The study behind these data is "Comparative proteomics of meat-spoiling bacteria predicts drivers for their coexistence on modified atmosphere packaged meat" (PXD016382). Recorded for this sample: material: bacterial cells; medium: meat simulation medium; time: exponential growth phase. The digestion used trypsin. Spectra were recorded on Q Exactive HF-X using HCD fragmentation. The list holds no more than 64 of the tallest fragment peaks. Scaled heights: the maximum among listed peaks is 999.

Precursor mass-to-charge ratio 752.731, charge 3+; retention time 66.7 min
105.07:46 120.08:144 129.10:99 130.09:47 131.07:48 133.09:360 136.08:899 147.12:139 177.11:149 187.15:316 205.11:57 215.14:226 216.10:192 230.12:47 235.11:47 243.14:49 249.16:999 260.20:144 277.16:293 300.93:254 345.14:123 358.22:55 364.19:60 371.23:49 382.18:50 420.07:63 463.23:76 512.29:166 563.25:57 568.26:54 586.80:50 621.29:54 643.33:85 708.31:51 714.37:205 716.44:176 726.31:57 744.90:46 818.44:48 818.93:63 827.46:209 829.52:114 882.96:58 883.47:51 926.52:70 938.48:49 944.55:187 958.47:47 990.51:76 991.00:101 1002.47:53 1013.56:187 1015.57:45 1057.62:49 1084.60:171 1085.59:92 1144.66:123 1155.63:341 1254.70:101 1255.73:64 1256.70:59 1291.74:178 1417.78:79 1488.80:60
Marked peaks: imm. F at 120.08; y(1)-H2O at 129.10; y(1)-NH3 at 130.09; imm. Y at 136.08; y(1) at 147.12; int(SQ) at 216.10; int(AAS) at 230.12; int(AY) at 235.11; a(2) at 249.16; y(2) at 260.20; b(2) at 277.16; int(SQE) at 345.14; b(3) at 364.19; int(FAY) at 382.18; y(4) at 512.29; b(5) at 621.29; y(5) at 643.33; y(6) at 714.37; y(14)(2+) at 744.90; y(15)(2+) at 818.44; y(7) at 827.46; y(16)(2+) at 882.96; y(8) at 926.52; y(17)-NH3(2+) at 938.48; y(18)(2+) at 990.51; y(18)(2+) M+1 at 991.00; b(8) at 1002.47; y(9) at 1013.56; y(10) at 1084.60; y(11) at 1155.63; y(12) at 1254.70; y(13) at 1417.78; y(14) at 1488.80
Proposed peptide: YLSQEFAYVAASVLAMHDIK
Confidence: 99%
Modifications: none
Formula: C104H158N24O30S
Cleavages seen: 17 of 19
Measured neutral mass: 2255.171 Da
Further peaks fit a co-eluting peptide: TIFSLDIGSLIAGAK (2+, m/z 753.44): b(2) at 215.14; y(9) at 829.52; y(10) at 944.55; y(12) at 1144.66; y(13) at 1291.74